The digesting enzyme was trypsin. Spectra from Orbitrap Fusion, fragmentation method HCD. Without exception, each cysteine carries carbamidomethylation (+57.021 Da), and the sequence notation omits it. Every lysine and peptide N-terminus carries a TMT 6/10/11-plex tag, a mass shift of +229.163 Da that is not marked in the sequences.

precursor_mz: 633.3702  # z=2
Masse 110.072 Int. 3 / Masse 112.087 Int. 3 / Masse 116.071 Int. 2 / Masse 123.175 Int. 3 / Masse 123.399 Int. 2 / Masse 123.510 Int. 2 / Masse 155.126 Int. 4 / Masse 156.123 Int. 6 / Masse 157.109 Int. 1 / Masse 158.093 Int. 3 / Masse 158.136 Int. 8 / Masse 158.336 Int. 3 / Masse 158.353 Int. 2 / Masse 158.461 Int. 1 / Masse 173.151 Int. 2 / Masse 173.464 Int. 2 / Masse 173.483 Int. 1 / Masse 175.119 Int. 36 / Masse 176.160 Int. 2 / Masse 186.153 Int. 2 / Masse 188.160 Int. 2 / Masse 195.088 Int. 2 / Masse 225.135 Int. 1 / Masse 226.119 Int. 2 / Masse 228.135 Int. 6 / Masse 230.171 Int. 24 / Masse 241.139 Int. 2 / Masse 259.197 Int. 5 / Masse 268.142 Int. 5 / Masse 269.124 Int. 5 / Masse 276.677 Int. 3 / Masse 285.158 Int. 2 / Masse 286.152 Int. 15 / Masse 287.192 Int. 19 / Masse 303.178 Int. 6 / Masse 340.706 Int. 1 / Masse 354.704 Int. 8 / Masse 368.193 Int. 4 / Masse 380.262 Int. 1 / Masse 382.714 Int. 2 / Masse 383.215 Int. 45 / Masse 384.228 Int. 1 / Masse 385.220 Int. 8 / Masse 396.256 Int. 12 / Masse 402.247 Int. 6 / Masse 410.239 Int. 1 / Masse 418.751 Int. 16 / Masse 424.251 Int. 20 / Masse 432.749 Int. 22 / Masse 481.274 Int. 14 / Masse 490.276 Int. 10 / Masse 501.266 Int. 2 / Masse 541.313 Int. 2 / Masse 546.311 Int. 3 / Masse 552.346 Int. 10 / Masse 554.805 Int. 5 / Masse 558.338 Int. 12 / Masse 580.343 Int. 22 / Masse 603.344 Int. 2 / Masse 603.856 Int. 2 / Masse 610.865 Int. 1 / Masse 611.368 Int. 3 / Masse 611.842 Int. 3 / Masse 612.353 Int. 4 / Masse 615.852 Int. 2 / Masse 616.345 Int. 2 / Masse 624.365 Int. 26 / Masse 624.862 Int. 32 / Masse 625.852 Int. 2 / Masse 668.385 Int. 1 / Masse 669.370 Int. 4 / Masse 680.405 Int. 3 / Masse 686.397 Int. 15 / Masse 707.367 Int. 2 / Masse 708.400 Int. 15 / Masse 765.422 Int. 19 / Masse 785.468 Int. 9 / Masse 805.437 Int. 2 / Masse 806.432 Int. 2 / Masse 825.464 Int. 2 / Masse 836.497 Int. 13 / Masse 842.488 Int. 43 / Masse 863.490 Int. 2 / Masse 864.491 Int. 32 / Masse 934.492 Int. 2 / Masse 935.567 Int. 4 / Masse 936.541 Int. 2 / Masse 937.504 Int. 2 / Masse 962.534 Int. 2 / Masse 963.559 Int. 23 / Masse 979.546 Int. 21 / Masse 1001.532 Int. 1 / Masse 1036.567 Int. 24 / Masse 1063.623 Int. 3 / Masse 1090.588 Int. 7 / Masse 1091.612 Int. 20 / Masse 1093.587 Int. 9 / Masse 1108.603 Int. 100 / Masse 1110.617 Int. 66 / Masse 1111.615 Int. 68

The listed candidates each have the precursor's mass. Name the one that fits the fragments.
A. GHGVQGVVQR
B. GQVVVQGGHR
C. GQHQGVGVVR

A, that is, GHGVQGVVQR.

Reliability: 0.99
Ion assignments: H immonium = 110.072, R-NH3 immonium = 112.087, y1-H2O = 157.109, y1-NH3 = 158.093, y1 = 175.119, int HG = 195.088, int VQ = 228.135, whole tag = 230.171, a1 = 259.197, int GVQ = 285.158, y2-NH3 = 286.152, b1 = 287.192, y2 = 303.178, b5^2 = 354.704, b6^2 = 383.215, int VQGV = 384.228, y3-NH3 = 385.220, a2 = 396.256, y3 = 402.247, b2 = 424.251, b7^2 = 432.749, b3 = 481.274, y9^2 = 490.276, y5-NH3 = 541.313, b9^2 = 546.311, a4 = 552.346, y5 = 558.338, b4 = 580.343, precursor-H2O^2 = 624.365, precursor-NH3^2 = 624.862, y6-NH3 = 669.370, a5 = 680.405, y6 = 686.397, b5 = 708.400, b6 = 765.422, y7 = 785.468, y8-NH3 = 825.464, a7 = 836.497, y8 = 842.488, b7 = 864.491, a8 = 935.567, b8 = 963.559, y9 = 979.546, a9 = 1063.623, b9 = 1091.612